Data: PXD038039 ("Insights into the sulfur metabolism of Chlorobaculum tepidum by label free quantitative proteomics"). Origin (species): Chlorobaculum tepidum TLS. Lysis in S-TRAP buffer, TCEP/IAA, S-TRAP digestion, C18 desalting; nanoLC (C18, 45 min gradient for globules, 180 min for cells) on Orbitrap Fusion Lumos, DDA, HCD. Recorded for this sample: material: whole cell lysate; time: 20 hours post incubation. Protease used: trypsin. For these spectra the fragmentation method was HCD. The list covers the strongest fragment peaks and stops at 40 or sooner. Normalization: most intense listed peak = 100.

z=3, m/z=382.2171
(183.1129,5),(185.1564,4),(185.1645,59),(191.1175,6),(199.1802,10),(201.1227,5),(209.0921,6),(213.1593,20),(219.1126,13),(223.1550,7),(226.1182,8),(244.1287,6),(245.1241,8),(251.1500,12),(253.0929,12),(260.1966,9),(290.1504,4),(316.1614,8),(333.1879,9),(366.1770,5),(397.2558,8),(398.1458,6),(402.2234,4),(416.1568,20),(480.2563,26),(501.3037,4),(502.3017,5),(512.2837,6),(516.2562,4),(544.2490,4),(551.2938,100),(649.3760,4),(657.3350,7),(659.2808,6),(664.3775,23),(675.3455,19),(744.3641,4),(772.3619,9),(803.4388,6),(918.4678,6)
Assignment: LLDKYDHLK
Confidence: 99%
Modifications: none
Chemical formula: C53H85N13O15
Monoisotopic mass: 1143.6288 Da
Error: +0.6 ppm
Explained intensity: 16%
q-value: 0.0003
Protein: C4-type zinc ribbon domain-containing protein (CT1375, Q8KCN8)
Taxon: Chlorobaculum tepidum
Measured neutral mass: 1143.629 Da
Order not fixed by the main ion series: L8-K9
Marked peaks:
a2+	199.1802
y2+	260.1966
y3+	397.2558
y6++	402.2234
y4+	512.2837
y5-H2O+	657.3350
y5+	675.3455
y6+	803.4388
y7+	918.4678
Probable co-eluting peptide: VLAFASR (2+, m/z 382.23): b2+ 213.1593, y3+ 333.1879, y4+ 480.2563, b5+ 502.3017, y5+ 551.2938, y6+ 664.3775